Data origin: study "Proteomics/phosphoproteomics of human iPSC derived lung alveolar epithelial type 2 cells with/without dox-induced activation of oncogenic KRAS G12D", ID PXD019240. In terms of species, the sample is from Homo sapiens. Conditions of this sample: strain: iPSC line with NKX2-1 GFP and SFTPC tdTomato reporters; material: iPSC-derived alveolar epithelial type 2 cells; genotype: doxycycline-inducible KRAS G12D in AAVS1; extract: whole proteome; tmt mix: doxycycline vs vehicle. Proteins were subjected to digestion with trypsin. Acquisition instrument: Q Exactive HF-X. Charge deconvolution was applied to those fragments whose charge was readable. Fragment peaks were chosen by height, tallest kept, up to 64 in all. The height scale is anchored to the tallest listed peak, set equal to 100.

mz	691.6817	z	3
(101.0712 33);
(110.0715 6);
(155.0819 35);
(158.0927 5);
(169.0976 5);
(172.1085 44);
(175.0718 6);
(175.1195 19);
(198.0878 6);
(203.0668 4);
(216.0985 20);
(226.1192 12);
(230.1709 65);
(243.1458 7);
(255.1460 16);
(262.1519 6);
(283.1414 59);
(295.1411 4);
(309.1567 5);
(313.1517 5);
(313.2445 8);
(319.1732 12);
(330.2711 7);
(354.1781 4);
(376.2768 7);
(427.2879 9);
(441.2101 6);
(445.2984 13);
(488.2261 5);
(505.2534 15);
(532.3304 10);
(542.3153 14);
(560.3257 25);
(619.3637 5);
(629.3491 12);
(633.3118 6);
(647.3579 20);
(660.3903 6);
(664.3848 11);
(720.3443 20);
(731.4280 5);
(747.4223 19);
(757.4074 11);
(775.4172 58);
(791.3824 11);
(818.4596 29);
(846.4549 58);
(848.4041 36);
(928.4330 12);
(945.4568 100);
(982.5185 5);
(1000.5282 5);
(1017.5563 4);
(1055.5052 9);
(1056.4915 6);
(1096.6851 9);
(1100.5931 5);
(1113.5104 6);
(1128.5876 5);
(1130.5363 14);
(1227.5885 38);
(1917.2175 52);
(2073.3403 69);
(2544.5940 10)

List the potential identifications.
1. DSK[+229.1629]SQAPGQPGASQWGSR, very high, 99%

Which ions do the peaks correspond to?
101.0712 imm(Q), 155.0819 int. PG, 158.0927 y1-NH3, 169.0976 int. AP, 175.0718 a2, 175.1195 y1, 198.0878 int. SQ-H2O, 203.0668 b2, 216.0985 int. SQ, 226.1192 int. QP, 230.1709 whole tag, 262.1519 y2, 283.1414 int. PGQ, 313.1517 int. PGAS, 319.1732 y3, 354.1781 int. QAPG, 427.2879 int. SK[+229.1629]-H2O, 441.2101 int. PGASQ, 445.2984 int. SK[+229.1629], 488.2261 y4-NH3, 505.2534 y4, 532.3304 a3, 542.3153 b3-H2O, 560.3257 b3, 619.3637 a4, 629.3491 b4-H2O, 633.3118 y5, 647.3579 b4, 660.3903 int. SK[+229.1629]SQ, 720.3443 y6, 747.4223 a5, 757.4074 b5-H2O, 775.4172 b5, 791.3824 y7, 818.4596 a6, 846.4549 b6, 848.4041 y8, 928.4330 y9-NH3, 945.4568 y9, 982.5185 b8-H2O, 1000.5282 b8, 1055.5052 y10-H2O, 1056.4915 y10-NH3, 1100.5931 a9, 1113.5104 y11-NH3, 1128.5876 b9, 1130.5363 y11, 1227.5885 y12

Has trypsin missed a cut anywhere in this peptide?
After K3; 1 in total.

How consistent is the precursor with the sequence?
The computed m/z is 691.6819; the error is therefore -0.3 ppm.

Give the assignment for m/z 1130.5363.
For m/z 1130.5363, the assignment is y11: the last 11 residues (GQPGASQWGSR), charge 1+.

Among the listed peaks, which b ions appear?
b2, b3, b4, b5, b6, b8 and b9.